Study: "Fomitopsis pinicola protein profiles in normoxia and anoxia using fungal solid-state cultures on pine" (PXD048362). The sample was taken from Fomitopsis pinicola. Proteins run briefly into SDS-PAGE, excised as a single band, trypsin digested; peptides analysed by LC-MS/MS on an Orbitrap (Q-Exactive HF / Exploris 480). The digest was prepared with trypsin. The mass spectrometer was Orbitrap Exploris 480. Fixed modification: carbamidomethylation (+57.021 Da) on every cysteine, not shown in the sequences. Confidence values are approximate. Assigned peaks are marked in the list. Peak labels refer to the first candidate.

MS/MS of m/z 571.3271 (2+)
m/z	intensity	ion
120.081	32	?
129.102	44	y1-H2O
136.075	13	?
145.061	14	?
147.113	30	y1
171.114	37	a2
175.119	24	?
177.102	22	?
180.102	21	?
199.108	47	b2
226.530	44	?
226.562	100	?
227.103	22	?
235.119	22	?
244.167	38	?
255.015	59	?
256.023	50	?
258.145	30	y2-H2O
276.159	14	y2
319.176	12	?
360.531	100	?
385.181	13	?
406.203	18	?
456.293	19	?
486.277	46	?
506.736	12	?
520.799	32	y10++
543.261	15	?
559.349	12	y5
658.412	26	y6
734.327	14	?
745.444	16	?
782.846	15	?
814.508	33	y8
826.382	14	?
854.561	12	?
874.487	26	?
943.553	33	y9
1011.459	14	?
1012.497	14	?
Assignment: TPEGVVLAVEK
Est. probability: 0.99
Modified residues: none | Elemental formula: C51H88N12O17 | Intensity explained: 29% | Cleavages seen: 7 of 10 | Stretches of unproven order: G4-V5, L7-V9